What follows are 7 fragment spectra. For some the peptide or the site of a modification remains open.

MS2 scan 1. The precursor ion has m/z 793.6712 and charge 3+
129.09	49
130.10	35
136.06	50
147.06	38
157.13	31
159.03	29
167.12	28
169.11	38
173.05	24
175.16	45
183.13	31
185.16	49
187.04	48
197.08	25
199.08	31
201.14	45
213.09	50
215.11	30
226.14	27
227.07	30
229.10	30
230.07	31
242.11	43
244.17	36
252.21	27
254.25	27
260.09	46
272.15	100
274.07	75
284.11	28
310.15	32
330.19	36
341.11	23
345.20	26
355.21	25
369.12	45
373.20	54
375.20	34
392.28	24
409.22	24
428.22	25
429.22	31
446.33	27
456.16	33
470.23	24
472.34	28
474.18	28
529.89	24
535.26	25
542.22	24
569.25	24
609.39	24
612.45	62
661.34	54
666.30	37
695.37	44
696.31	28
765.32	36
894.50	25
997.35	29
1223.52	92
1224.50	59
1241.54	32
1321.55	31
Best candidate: GSDDVLVSGEVPECEVGHMS(+79.97)PR, probability 99%
Calculated monoisotopic mass: 2377.9920 Da | Precursor error: -0.1 ppm | Matched intensity: 31% | Protein match: Biorientation of chromosomes in cell division protein 1-like 1 (Bod1l, E9Q6J5) | Order not shown by the fragments: G1-D3, L6-V11, P12-S20
Marked peaks: y2+ 272.15; y11++ 661.34; b3+ 260.09; y1+ 175.16; b3-H2O+ 242.11; y6-H3PO4+ 666.30; y7-H3PO4+ 765.32; b4+ 375.20; b5-H2O+ 456.16; y11+ 1321.55; y1-H2O+ 157.13; y9-H3PO4+ 997.35; b5+ 474.18; y4-H3PO4+ 472.34; y2-H2O+ 254.25; y8-H3PO4+ 894.50; b6-H2O+ or b12-H2O++ 569.25; y5-H3PO4+ 609.39; b11++ 529.89; y3-H3PO4+ 341.11

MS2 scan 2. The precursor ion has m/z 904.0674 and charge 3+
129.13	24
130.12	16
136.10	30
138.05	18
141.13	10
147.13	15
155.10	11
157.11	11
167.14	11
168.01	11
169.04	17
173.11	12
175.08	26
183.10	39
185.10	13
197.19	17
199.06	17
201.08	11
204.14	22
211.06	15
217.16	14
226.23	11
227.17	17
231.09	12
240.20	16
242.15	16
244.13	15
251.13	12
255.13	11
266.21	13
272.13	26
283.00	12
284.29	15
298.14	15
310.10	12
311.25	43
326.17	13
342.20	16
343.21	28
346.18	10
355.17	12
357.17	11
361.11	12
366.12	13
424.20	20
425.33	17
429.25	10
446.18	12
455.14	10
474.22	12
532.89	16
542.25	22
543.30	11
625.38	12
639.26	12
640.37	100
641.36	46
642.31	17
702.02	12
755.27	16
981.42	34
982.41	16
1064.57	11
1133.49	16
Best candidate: unknown

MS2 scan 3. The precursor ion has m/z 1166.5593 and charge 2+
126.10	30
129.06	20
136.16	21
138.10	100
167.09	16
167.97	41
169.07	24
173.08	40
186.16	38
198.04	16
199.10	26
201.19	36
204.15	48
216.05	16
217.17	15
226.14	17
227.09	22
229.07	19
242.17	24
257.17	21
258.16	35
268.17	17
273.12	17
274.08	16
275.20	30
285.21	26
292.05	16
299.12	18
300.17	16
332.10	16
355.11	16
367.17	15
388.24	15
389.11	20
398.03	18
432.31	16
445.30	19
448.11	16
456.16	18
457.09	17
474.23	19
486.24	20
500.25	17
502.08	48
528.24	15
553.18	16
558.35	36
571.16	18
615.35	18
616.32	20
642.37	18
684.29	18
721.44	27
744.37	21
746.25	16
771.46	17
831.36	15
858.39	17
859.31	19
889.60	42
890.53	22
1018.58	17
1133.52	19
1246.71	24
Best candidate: SLSQS(+79.97)FENLLDEPAYGLIQK, probability 60% or SLS(+79.97)QSFENLLDEPAYGLIQK, probability 30% or S(+79.97)LSQSFENLLDEPAYGLIQK, probability 5%
These differ only in where the modification sits.
Protein match: TBC1 domain family member 15 (Tbc1d15, Q9CXF4)
Marked peaks for the leading candidate: y8+ 889.60; a2+ 173.08; y5+ 558.35; b2+ 201.19; y2-NH3+ 258.16; y2+ 275.20; y6+ 721.44; y11+ 1246.71; y8+ isotope 890.53; imm(Y) 136.16; y2-H2O+ 257.17; y10+ 1133.52; b7+ 859.31; y9+ 1018.58; y3+ 388.24; a7+ 831.36

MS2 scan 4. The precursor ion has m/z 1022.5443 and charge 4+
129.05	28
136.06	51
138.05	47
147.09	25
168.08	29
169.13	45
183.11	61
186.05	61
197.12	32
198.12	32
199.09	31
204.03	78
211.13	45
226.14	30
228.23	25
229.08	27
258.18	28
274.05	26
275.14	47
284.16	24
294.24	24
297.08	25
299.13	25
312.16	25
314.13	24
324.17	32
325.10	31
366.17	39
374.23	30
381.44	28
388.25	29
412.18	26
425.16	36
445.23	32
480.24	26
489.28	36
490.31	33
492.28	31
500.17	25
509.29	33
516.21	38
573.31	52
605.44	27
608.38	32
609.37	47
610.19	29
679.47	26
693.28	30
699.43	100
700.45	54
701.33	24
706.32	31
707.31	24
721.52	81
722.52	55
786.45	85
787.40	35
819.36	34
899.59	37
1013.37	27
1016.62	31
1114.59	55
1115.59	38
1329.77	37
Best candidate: no confident match

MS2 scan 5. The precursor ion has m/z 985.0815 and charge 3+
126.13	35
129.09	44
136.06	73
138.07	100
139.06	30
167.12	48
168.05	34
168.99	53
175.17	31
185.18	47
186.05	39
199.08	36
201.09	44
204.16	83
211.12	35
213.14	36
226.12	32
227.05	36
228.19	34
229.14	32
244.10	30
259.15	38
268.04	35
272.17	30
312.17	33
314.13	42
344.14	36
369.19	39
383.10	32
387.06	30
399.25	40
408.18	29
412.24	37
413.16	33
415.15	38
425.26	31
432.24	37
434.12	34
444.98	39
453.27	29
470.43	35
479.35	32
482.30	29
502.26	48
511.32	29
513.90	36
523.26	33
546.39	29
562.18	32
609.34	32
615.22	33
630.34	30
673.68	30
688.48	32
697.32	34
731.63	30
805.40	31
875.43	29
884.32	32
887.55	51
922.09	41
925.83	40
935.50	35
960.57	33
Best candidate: no reliable match

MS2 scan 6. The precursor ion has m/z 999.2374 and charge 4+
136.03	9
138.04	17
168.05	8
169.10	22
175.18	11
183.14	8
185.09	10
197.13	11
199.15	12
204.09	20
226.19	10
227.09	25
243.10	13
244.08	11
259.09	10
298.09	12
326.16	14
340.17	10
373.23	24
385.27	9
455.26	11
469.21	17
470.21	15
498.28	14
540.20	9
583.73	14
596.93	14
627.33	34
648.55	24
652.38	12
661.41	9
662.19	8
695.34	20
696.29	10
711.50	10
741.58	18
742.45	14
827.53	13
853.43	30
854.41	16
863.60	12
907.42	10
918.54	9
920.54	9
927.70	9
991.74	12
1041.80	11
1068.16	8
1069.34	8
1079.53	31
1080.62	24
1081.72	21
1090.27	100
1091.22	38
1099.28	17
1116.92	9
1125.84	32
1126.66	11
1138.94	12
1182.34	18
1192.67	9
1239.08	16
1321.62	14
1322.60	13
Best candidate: SPAELEPEPELEVLLAPVEEAGDADEGTVTRPLS(+79.97)PTR, probability 95%
Calculated monoisotopic mass: 3992.9144 Da | Precursor error: +1.5 ppm | Matched intensity: 48% | Protein match: RelA-associated inhibitor (Ppp1r13l, Q5I1X5) | Order not shown by the fragments: S1-P2, A3-E4, P7-E8, P9-E10, V13-A16, P17-L33, P35-T36
Marked peaks: y21-H3PO4++ or y20++ 1090.27; b6+ 627.33; y22-H3PO4++ 1125.84; b10+ 1079.53; b8+ 853.43; b10+ isotope 1080.62; y3+ 373.23; y12-H3PO4++ 648.55; y23-H3PO4++ 1182.34; y14-H3PO4++ 741.58; b8+ isotope 854.41; b12+ 1321.62; b5+ 498.28; b12+ isotope 1322.60; y16-H3PO4++ 827.53; y21++ 1138.94; y6-H3PO4+ 652.38; y8-H3PO4++ 455.26; y1+ 175.18; b2+ 185.09; y18-H3PO4++ 927.70; b4+ 385.27; b11+ 1192.67; y4+ 540.20

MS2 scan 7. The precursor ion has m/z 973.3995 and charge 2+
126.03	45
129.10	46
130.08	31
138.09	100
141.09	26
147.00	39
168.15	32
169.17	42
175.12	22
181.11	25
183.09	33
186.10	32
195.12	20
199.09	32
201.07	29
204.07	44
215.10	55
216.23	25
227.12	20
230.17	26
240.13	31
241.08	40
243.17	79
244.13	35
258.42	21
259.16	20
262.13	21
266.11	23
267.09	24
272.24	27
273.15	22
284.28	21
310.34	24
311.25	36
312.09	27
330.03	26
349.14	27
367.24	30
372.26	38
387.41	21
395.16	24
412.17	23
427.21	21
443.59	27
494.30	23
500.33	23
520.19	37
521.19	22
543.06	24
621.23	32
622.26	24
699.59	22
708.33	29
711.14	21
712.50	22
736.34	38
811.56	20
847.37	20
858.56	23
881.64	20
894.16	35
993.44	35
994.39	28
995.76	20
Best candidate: LEEALS(+79.97)TEGAEDTGNSDK, probability 70% or LEEALST(+79.97)EGAEDTGNSDK, probability 25%
These differ only in where the modification sits.
Protein match: Protein phosphatase 1G (Ppm1g, Q61074)
Marked peaks for the leading candidate: b2+ 243.17; a2+ 215.10; y1-H2O+ 129.10; y1+ 147.00; b3+ 372.26; y7+ 736.34; y5+ 520.19; y10+ 993.44; y6+ 621.23; y10+ isotope 994.39; y3+ 349.14; y2+ 262.13; y8-H2O+ 847.37

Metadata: The biological material was derived from Mus musculus. The peptides were measured on Orbitrap Fusion Lumos. Fragments were measured at unit resolution, so match them within 0.5 m/z.